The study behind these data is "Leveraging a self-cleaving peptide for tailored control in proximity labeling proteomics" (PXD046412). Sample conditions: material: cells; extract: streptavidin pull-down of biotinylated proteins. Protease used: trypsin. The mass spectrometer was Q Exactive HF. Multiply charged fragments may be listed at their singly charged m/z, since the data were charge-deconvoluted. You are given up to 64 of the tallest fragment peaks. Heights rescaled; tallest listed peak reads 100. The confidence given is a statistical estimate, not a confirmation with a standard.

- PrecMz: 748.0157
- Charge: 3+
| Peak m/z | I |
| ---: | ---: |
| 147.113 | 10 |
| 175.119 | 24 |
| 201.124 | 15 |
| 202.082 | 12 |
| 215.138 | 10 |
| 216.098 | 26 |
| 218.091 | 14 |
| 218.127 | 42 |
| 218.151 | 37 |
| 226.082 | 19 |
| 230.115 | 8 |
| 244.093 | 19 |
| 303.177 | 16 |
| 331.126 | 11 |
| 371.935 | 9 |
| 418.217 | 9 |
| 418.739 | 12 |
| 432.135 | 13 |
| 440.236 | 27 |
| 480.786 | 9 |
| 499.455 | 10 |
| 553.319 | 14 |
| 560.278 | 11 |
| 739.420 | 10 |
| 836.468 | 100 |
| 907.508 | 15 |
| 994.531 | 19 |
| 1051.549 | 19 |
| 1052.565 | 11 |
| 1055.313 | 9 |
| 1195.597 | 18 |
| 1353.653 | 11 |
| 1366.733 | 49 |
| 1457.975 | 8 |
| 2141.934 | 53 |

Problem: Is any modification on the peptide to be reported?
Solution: None.

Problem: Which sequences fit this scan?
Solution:
1. NENSEVDTSAGSGSAPSVLHQR (99%)

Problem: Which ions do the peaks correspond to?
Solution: {"y1": 175.119, "internal-NS": 202.082, "a2": 216.098, "b2-H2O": 226.082, "b2": 244.093, "y2": 303.177, "internal-ENS": 331.126, "y7++": 418.739, "y3": 440.236, "y4": 553.319, "y6": 739.420, "y7": 836.468, "y8": 907.508, "y9": 994.531, "y10": 1051.549, "y12": 1195.597}

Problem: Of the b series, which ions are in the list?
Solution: b2.

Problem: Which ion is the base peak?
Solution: Identity of m/z 836.468: y7 - the last 7 residues (PSVLHQR), charge 1+.